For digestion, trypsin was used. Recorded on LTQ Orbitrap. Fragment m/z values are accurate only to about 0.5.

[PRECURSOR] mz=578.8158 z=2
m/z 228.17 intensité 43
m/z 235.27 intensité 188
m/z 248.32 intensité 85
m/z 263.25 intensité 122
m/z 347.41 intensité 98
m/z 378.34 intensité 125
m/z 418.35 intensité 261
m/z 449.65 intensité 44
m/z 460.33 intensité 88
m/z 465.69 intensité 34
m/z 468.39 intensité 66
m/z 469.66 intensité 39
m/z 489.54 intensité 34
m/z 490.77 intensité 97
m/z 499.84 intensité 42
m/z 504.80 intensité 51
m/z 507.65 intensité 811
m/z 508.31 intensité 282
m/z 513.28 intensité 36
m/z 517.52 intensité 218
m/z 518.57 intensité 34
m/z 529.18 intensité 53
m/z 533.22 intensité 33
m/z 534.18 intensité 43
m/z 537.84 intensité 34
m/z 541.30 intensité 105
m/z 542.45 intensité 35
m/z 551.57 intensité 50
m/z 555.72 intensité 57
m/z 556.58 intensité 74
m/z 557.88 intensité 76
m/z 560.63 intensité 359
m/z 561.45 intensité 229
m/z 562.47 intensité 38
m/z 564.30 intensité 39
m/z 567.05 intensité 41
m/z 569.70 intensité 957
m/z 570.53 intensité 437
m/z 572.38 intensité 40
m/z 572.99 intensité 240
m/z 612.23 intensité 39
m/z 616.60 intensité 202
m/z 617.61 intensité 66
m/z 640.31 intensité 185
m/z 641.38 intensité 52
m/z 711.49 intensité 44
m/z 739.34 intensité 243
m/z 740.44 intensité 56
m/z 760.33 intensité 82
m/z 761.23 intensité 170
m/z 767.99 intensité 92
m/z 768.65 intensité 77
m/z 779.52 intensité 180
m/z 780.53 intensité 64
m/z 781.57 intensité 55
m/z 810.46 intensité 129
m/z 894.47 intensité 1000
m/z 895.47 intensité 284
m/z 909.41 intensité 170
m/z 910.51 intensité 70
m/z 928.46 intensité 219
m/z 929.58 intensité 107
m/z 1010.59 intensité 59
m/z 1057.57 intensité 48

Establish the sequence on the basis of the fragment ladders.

The neutral mass of the precursor (m/z 578.8158, 2+) is 1155.617 Da.

y ions: C-terminus first, starting mass water plus a proton (19.018):
y2 248.32: +229.30 = maybe D + N, or K/Q + T; order not shown
y3 347.41: +99.09 = V
y4 418.35: +70.94 = A
y5 517.52: +99.17 = V
y6 616.60: +99.08 = V
y7 779.52: +162.92 = Y
y8 894.47: +114.95 = D
y9 1057.57: +163.10 = Y
From the last y ion to the whole peptide (MH+): 99.05 = V

The b-ion series, read from the N-terminus, with a start of 1.007 (one proton):
b2 263.25: +262.24 = maybe D + F, or D + M(+15.99), or M + M, or V + Y; order not shown
b3 378.34: +115.09 = D
b4 541.30: +162.96 = Y
b5 640.31: +99.01 = V
b6 739.34: +99.03 = V
b7 810.46: +71.12 = A
b8 909.41: +98.95 = V
b9 1010.59: +101.18 = T
The last b ion falls 128.02 short of MH+ minus water, which corresponds to K/Q

The peptide matched here is VYDYVVAVTK; its mass is calculated as 1155.618 Da. The mass differences alone cannot distinguish K from Q.

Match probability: 0.99
What each peak is:
ion	m/z
y2	248.32
y3	347.41
y4	418.35
y5	517.52
y6	616.60
y7	779.52
y8	894.47
y9	1057.57
b2	263.25
b3	378.34
b4	541.30
b5	640.31
b6	739.34
b7	810.46
b8	909.41
b9	1010.59
a2	235.27
a4	513.28
a6	711.49
precursor-H2O++	569.70
y5 isotope	518.57
b4 isotope	542.45
y6 isotope	617.61
b5 isotope	641.38
b6 isotope	740.44
y7 isotope	780.53
y8 isotope	895.47
b8 isotope	910.51